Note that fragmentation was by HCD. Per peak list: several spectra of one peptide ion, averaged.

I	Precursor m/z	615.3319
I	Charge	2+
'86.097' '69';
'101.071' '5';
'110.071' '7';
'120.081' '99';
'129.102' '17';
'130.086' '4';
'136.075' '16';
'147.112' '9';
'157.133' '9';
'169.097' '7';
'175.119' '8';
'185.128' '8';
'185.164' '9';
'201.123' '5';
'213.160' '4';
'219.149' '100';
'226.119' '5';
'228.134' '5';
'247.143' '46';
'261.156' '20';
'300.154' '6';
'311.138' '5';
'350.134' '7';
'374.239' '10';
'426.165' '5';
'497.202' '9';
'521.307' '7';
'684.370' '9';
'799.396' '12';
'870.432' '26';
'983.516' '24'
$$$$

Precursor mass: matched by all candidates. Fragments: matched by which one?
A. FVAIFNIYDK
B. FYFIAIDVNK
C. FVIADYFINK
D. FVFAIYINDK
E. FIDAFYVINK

C

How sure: 99%
Assignments: {"86.097": "imm(L/I)", "120.081": "imm(F)", "129.102": "y1-H2O", "130.086": "y1-NH3", "136.075": "imm(Y)", "147.112": "y1", "157.133": "internal IA-CO", "185.128": "internal IA", "185.164": "internal VI-CO", "213.160": "internal VI", "219.149": "a2", "228.134": "internal IN", "247.143": "b2", "261.156": "y2", "300.154": "internal IAD", "311.138": "internal YF", "350.134": "internal ADY", "374.239": "y3", "426.165": "internal DYF", "497.202": "internal ADYF", "521.307": "y4", "684.370": "y5", "799.396": "y6", "870.432": "y7", "983.516": "y8"}